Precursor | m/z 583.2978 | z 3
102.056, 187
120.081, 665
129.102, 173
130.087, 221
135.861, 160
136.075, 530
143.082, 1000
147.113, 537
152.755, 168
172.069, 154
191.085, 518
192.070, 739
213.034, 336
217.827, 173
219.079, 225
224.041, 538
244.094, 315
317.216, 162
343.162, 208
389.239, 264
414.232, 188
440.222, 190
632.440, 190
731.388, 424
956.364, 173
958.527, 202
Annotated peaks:
m/z 102.056: imm E
m/z 129.102: y1-H2O
m/z 130.087: y1-NH3
m/z 147.113: y1
m/z 191.085: a2
m/z 219.079: b2
m/z 343.162: internal NEV
m/z 389.239: y3
m/z 414.232: y7-NH3²⁺
m/z 731.388: y6
m/z 958.527: y8
Candidate sequences:
1. SMVTEEINLNEVLEK, probability 0.90
Mods: none
Monoisotopic mass: 1746.8710 Da
Mass error: +0.3 ppm
Explained intensity: 36%
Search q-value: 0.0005
From protein: Lactate utilization protein B (lutB, O07021)
Protein positions: 114-128
Taxon: Bacillus subtilis
Order taken from the database: S1-M2, V3-I7, N8-L9, N10-V12, L13-E14

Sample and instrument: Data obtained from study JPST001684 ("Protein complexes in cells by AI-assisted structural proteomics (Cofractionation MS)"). Material from Bacillus subtilis subsp. subtilis str. 168 was analysed. The sample: strain: 168. Peptides were produced with trypsin as the protease. Instrument: Q Exactive.